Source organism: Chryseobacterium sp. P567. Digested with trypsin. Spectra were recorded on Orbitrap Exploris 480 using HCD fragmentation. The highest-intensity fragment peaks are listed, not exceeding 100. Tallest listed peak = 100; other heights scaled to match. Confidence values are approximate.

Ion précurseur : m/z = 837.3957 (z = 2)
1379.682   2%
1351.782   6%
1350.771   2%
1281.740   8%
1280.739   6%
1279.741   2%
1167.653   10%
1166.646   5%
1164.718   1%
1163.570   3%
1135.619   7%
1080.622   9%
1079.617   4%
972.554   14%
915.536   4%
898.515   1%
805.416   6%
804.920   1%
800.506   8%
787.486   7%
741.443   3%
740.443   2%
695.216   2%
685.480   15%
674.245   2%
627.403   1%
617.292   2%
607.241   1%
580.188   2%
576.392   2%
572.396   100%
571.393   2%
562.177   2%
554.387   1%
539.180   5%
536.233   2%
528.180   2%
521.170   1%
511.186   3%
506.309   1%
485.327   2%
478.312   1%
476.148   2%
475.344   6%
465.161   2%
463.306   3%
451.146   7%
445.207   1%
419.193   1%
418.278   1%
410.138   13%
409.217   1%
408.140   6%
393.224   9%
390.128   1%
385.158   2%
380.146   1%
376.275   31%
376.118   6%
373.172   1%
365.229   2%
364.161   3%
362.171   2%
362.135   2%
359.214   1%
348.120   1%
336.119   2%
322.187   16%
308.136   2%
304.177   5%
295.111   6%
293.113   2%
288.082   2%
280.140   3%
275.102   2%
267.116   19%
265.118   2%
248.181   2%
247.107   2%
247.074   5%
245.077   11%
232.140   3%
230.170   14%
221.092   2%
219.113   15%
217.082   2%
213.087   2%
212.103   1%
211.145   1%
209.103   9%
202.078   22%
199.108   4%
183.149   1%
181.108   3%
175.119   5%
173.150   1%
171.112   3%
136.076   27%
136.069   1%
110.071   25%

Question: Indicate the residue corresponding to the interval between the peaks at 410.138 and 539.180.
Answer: With a residue mass of 129.043, glutamate (E) matches the gap of 129.042.

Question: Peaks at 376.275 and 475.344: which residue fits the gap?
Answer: For a gap of 99.069, the match is valine (V), with residue mass 99.068.

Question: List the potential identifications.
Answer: YMDEYGDDIPVK[+229.1629] [0.99]

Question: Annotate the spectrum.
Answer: imm Y = 136.08, internal IP-CO = 183.15, internal IP = 211.15, internal DE-CO = 217.08, internal YG = 221.09, intact tag = 230.17, internal DE = 245.08, internal MD = 247.07, internal EY-CO = 265.12, a2 = 267.12, internal EY-H2O = 275.10, internal GDD = 288.08, internal EY = 293.11, b2 = 295.11, internal YGD = 336.12, internal MDE = 376.12, y1 = 376.28, internal DEY-H2O = 390.13, internal DEY = 408.14, b3 = 410.14, internal YGDD = 451.15, internal DEYG = 465.16, y2 = 475.34, a4 = 511.19, b4-H2O = 521.17, b4 = 539.18, y3-H2O = 554.39, y3 = 572.40, y4 = 685.48, y5 = 800.51, y6-NH3 = 898.52, y6 = 915.54, y7 = 972.55, y8 = 1135.62, y10 = 1379.68

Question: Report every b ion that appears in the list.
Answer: b2, b3 and b4.

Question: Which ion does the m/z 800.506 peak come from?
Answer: The ion at m/z 800.506 is y5, corresponding to the last 5 residues (DIPVK), charge 1+.